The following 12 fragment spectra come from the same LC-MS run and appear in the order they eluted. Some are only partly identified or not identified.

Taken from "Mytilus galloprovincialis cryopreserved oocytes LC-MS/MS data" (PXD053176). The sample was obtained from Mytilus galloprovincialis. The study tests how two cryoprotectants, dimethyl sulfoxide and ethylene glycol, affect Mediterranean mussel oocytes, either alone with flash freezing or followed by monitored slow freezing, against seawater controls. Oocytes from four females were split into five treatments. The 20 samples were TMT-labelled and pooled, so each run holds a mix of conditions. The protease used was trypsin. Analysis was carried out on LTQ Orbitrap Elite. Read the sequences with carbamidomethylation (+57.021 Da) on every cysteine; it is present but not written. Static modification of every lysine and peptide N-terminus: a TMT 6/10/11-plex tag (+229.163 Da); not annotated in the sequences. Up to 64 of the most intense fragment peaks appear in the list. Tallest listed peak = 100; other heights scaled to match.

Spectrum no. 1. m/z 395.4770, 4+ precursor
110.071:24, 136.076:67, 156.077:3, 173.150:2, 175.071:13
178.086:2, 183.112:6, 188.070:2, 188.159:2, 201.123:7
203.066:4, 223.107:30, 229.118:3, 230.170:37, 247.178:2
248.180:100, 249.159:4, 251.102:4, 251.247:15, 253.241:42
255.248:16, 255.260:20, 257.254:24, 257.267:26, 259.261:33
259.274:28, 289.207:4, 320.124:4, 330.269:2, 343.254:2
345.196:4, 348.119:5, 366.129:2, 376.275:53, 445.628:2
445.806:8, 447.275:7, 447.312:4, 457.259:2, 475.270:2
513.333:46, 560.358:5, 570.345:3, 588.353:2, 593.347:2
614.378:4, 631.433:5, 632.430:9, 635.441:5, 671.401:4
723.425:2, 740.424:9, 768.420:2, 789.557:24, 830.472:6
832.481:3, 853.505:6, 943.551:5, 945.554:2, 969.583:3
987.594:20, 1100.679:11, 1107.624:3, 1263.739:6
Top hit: LDSYISGTHK, secure, 99%
Mods: only the fixed ones; Calculated monoisotopic mass: 1577.8819 Da; Species: Mytilus galloprovincialis; Order not shown by the fragments: D2-S6
Annotation: y1 at 376.275 | y2 at 513.333 | y3 at 614.378 | y4 at 671.401 | b1 at 343.254 | y5-H2O at 740.424 | y6-H2O at 853.505 | DSY-H2O internal at 348.119 | DSY internal at 366.129 | immonium H at 110.071 | immonium Y at 136.076 | intact tag at 230.170

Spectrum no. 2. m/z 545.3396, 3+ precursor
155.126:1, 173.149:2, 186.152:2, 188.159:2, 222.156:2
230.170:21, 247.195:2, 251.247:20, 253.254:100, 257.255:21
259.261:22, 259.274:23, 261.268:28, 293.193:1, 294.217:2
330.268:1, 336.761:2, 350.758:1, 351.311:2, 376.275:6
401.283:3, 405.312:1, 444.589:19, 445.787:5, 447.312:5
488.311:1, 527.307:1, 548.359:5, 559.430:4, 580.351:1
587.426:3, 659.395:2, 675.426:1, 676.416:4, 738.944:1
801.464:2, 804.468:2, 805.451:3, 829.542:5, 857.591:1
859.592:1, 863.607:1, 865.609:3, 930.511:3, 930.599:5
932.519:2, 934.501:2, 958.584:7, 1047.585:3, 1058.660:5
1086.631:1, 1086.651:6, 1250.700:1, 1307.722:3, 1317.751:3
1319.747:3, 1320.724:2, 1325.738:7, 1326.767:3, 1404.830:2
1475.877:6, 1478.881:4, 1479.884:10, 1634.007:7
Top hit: KLEEQTAK, probable, 90%
Mods: only the fixed ones; Calculated monoisotopic mass: 1633.0019 Da; Species: Mytilus galloprovincialis; Order not shown by the fragments: none
Annotation: y1 at 376.275 | y2 at 447.312 | y3 at 548.359 | y4 at 676.416 | y5 at 805.451 | y6 at 934.501 | y7 at 1047.585 | b1 at 587.426 | b1++ at 294.217 | b2++ at 350.758 | b5 at 1086.651 | y4-NH3 at 659.395 | a1 at 559.430 | a5 at 1058.660 | precursor at 1634.007 | intact tag at 230.170

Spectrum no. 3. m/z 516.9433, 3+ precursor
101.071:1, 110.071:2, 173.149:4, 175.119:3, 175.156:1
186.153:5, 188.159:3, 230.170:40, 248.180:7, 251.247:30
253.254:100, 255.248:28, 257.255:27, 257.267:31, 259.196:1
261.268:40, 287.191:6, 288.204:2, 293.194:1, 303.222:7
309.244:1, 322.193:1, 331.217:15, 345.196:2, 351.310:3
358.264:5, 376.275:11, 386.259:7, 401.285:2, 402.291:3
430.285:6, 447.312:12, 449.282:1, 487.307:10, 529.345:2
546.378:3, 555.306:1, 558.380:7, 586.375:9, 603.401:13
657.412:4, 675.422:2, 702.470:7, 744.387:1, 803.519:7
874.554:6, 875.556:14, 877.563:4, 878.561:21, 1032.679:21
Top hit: GVMM[+15.9949]NGGQQIIR, uncertain, 50% or GVM[+15.9949]MNGGQQIIR, uncertain, 40%
Species: Mytilus galloprovincialis
Annotation under the best match: y1 at 175.119 | y2 at 288.204 | y3 at 401.285 | y4 at 529.345 | b1 at 287.191 | b2 at 386.259 | a1 at 259.196 | a2 at 358.264 | immonium Q at 101.071 | intact tag at 230.170

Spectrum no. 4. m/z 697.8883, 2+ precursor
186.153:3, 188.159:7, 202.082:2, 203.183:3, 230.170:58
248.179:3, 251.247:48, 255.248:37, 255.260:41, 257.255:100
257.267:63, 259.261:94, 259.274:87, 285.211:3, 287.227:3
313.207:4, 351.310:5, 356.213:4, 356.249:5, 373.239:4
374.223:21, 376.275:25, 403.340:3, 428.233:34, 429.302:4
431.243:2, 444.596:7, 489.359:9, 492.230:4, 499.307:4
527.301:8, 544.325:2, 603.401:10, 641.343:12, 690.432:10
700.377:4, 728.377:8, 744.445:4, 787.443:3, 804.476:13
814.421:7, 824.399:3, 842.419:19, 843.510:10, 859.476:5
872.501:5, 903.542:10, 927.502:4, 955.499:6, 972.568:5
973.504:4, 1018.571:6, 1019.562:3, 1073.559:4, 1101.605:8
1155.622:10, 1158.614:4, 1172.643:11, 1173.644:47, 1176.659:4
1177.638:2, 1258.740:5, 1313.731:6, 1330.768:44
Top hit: M[+15.9949]DVNSNIK, probable, 90%
Mods: oxidation on M1; Calculated monoisotopic mass: 1393.7641 Da; Species: Mytilus galloprovincialis; Order not shown by the fragments: none
Annotation: y1 at 376.275 | y2 at 489.359 | y3 at 603.401 | y4 at 690.432 | y5 at 804.476 | y6 at 903.542 | y7 at 1018.571 | b2 at 492.230 | y5-NH3 at 787.443 | b2-CH4SO at 428.233 | b3-CH4SO at 527.301 | b4-CH4SO at 641.343 | b5-CH4SO at 728.377 | b6-CH4SO at 842.419 | b7-CH4SO at 955.499 | intact tag at 230.170

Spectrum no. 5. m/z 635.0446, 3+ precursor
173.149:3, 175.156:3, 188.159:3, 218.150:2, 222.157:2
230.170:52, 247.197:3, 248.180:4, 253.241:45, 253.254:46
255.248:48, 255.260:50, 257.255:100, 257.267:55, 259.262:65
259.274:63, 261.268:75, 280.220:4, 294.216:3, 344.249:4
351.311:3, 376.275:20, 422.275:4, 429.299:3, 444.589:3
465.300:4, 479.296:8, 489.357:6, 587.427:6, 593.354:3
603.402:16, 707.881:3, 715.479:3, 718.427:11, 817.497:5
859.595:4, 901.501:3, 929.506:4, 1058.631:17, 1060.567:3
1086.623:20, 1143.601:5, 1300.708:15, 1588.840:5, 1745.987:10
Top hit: KQQNEVDNLK, secure, 99%
Mods: only the fixed ones; Calculated monoisotopic mass: 1902.1143 Da; Species: Mytilus galloprovincialis; Order not shown by the fragments: none
Annotation: y1 at 376.275 | y2 at 489.357 | y3 at 603.402 | y4 at 718.427 | y5 at 817.497 | y7 at 1060.567 | b1 at 587.427 | b1++ at 294.216 | b2 at 715.479 | b3++ at 422.275 | b4++ at 479.296 | b5 at 1086.623 | b6++ at 593.354 | b7 at 1300.708 | b8++ at 707.881 | y6-NH3 at 929.506 | a5 at 1058.631 | intact tag at 230.170

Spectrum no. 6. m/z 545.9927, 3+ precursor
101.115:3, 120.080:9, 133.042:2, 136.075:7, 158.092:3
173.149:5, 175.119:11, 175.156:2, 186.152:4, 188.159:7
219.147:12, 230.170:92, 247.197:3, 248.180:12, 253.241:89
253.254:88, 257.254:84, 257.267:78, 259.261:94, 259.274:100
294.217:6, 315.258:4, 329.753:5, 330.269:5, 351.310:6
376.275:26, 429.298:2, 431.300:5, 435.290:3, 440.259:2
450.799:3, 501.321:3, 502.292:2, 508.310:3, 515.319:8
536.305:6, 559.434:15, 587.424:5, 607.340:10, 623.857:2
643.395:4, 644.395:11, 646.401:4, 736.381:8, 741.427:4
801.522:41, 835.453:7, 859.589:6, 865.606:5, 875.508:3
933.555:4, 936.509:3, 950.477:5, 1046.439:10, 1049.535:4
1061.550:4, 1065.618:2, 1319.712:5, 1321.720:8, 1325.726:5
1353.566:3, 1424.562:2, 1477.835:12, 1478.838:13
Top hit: KVDVEACK, probable, 90%
Mods: only the fixed ones; Calculated monoisotopic mass: 1634.9634 Da; Species: Mytilus galloprovincialis; Order not shown by the fragments: none
Annotation: y1 at 376.275 | y2 at 536.305 | y3 at 607.340 | y4 at 736.381 | y5 at 835.453 | y6 at 950.477 | y7 at 1049.535 | b1 at 587.424 | b1++ at 294.217 | b3 at 801.522 | b4++ at 450.799 | b5++ at 515.319 | a1 at 559.434 | immonium C(cam) at 133.042 | intact tag at 230.170

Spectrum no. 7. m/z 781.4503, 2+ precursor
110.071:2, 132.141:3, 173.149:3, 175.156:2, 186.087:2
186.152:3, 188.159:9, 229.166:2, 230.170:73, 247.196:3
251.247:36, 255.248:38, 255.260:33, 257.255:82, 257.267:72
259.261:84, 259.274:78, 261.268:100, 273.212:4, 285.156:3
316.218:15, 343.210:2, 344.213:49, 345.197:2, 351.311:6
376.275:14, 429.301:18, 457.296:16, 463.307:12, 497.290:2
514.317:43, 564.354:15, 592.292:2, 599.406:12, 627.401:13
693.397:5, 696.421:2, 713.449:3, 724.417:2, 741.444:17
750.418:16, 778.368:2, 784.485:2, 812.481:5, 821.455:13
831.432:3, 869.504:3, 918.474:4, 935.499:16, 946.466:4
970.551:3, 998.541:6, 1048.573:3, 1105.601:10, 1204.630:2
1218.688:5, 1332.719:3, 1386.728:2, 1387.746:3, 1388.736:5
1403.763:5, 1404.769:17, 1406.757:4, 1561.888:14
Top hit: NLGINAGETSK, secure, 99%
Mods: only the fixed ones; Calculated monoisotopic mass: 1560.8877 Da; Species: Mytilus galloprovincialis; Order not shown by the fragments: none
Annotation: y1 at 376.275 | y2 at 463.307 | y3 at 564.354 | y4 at 693.397 | y5 at 750.418 | y6 at 821.455 | y7 at 935.499 | y8 at 1048.573 | y9 at 1105.601 | y10 at 1218.688 | b1 at 344.213 | b2 at 457.296 | b3 at 514.317 | b4 at 627.401 | b5 at 741.444 | b6 at 812.481 | b7 at 869.504 | b8 at 998.541 | y7-NH3 at 918.474 | b3-NH3 at 497.290 | b5-NH3 at 724.417 | a1 at 316.218 | a2 at 429.301 | a4 at 599.406 | a5 at 713.449 | a6 at 784.485 | a8 at 970.551 | precursor at 1561.888 | GIN internal at 285.156 | intact tag at 230.170

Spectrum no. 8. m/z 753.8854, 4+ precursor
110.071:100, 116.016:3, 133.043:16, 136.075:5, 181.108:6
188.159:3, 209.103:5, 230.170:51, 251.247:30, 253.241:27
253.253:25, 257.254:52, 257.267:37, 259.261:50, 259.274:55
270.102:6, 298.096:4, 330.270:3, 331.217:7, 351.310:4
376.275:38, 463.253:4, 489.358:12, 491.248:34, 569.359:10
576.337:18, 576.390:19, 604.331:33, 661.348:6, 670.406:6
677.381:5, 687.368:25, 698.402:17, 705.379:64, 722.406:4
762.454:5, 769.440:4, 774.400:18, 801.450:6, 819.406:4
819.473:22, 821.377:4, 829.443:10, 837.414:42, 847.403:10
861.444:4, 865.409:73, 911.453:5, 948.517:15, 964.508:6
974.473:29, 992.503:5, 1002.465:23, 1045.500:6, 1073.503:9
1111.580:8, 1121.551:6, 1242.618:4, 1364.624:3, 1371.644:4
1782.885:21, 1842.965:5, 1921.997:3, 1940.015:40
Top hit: TCITCHAPNKEMYEGGESIK, secure, 99%
Mods: only the fixed ones; Calculated monoisotopic mass: 3011.5123 Da; Species: Mytilus galloprovincialis; Order not shown by the fragments: N9-E11, G16-E17
Annotation: y1 at 376.275 | y2 at 489.358 | y3 at 576.390 | y5 at 762.454 | y6 at 819.473 | y7 at 948.517 | y8 at 1111.580 | y9 at 1242.618 | y12 at 1842.965 | y13 at 1940.015 | b1 at 331.217 | b2 at 491.248 | b3 at 604.331 | b4 at 705.379 | b5 at 865.409 | b6 at 1002.465 | b7 at 1073.503 | y13-H2O at 1921.997 | b4-H2O at 687.368 | b5-H2O at 847.403 | a2 at 463.253 | a3 at 576.337 | a4 at 677.381 | a5 at 837.414 | a6 at 974.473 | HA-CO internal at 181.108 | HA internal at 209.103 | CH-CO internal at 270.102 | CH internal at 298.096 | PNK internal at 569.359 | PNKE internal at 698.402 | PNKEM internal at 829.443 | PNKEMY internal at 992.503 | immonium H at 110.071 | immonium C(cam) at 133.043 | immonium Y at 136.075 | intact tag at 230.170

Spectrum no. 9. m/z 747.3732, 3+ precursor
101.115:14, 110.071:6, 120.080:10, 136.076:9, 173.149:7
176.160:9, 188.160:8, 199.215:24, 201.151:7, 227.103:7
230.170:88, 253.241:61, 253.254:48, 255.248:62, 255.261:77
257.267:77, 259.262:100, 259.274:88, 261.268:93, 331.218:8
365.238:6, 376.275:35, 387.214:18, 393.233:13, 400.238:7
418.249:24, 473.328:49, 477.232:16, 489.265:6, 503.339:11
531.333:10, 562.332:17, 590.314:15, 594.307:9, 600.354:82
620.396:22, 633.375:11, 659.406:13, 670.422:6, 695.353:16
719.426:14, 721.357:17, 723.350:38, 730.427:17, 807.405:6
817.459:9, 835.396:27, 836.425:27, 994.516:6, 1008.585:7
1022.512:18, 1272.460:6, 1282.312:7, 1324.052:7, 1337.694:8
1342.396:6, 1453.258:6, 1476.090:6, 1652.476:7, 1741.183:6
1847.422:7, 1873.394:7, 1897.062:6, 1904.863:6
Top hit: SCIMNPETNFSPAGEK, probable, 90%
Mods: only the fixed ones; Calculated monoisotopic mass: 2239.1019 Da; Species: Mytilus galloprovincialis; Order not shown by the fragments: S1-C2, P6-F10, G14-E15
Annotation: y1 at 376.275 | y3 at 562.332 | y4 at 633.375 | y5 at 730.427 | y6 at 817.459 | b2 at 477.232 | b3 at 590.314 | b4 at 721.357 | b5 at 835.396 | a5 at 807.405 | immonium F at 120.080 | intact tag at 230.170

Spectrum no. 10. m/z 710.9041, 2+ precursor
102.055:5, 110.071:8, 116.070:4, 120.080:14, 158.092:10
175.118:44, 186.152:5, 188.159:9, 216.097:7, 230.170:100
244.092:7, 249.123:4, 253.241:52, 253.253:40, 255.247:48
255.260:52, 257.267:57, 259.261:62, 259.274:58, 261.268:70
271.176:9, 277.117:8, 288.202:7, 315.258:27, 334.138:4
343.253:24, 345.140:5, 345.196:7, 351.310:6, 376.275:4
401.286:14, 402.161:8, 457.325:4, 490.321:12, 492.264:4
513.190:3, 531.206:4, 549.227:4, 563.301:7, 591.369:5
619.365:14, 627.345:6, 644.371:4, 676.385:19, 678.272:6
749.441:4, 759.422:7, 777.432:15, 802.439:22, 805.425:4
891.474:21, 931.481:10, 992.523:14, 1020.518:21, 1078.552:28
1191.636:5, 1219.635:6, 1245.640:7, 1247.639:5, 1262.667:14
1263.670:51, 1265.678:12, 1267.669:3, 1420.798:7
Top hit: IFEGTNEILR, secure, 99%
Mods: only the fixed ones; Calculated monoisotopic mass: 1419.7925 Da; Order not shown by the fragments: none
Annotation: y1 at 175.118 | y2 at 288.202 | y3 at 401.286 | y5 at 644.371 | y7 at 802.439 | y8 at 931.481 | y9 at 1078.552 | b1 at 343.253 | b2 at 490.321 | b3 at 619.365 | b4 at 676.385 | b5 at 777.432 | b6 at 891.474 | b7 at 1020.518 | y1-NH3 at 158.092 | y2-NH3 at 271.176 | y5-NH3 at 627.345 | b5-H2O at 759.422 | a1 at 315.258 | a3 at 591.369 | a5 at 749.441 | a7 at 992.523 | precursor at 1420.798 | FEG internal at 334.138 | TNE internal at 345.140 | EGTN internal at 402.161 | immonium E at 102.055 | immonium F at 120.080 | intact tag at 230.170

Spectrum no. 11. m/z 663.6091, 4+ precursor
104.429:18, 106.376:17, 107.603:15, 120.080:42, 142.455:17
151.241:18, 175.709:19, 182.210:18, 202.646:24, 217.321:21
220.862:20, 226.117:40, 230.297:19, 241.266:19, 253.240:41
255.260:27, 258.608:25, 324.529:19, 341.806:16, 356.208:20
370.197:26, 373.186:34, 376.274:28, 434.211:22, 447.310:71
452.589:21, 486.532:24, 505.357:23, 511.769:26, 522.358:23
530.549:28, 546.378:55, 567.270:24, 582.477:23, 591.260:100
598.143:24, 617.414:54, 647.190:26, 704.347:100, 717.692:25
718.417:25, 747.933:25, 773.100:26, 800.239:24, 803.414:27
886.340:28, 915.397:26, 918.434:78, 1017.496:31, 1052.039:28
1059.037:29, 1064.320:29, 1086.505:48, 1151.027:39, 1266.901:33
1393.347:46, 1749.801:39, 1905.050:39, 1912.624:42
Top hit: DMDIVDVNEAFAPQFLAVAK, probable, 90%
Mods: only the fixed ones; Calculated monoisotopic mass: 2650.4082 Da; Order not shown by the fragments: D1-D3, N8-L16
Annotation: y1 at 376.274 | y2 at 447.310 | y3 at 546.378 | y4 at 617.414 | b3 at 591.260 | b4 at 704.347 | b5 at 803.414 | b6 at 918.434 | b7 at 1017.496 | PQF internal at 373.186 | immonium F at 120.080

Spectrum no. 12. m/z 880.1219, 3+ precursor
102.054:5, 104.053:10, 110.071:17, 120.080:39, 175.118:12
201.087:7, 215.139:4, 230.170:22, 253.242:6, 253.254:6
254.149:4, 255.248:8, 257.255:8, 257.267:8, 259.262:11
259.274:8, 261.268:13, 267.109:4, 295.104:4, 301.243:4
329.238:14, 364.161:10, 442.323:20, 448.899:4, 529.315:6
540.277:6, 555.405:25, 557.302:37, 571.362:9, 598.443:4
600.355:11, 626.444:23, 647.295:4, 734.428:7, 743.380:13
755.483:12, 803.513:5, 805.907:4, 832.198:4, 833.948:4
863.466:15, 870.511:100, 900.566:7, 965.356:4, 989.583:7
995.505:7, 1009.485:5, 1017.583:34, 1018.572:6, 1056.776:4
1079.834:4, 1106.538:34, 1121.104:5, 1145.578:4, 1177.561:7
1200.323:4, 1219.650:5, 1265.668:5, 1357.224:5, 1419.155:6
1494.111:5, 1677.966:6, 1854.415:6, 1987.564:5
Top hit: VILAEDFMAELAPEHWPVGER, secure, 99%
Mods: only the fixed ones; Calculated monoisotopic mass: 2637.3464 Da; Species: Mytilus galloprovincialis; Order not shown by the fragments: M8-A9, E10-L11, E14-H15, P17-E20
Annotation: y1 at 175.118 | y5 at 557.302 | y6 at 743.380 | y8 at 1009.485 | y9 at 1106.538 | y10 at 1177.561 | b1 at 329.238 | b2 at 442.323 | b3 at 555.405 | b4 at 626.444 | b5 at 755.483 | b6 at 870.511 | b7 at 1017.583 | b9 at 1219.650 | y5-NH3 at 540.277 | a1 at 301.243 | a4 at 598.443 | a7 at 989.583 | AE internal at 201.087 | PVG internal at 254.149 | EH internal at 267.109 | PEH internal at 364.161 | PEHWP internal at 647.295 | immonium E at 102.054 | immonium M at 104.053 | immonium H at 110.071 | immonium F at 120.080 | intact tag at 230.170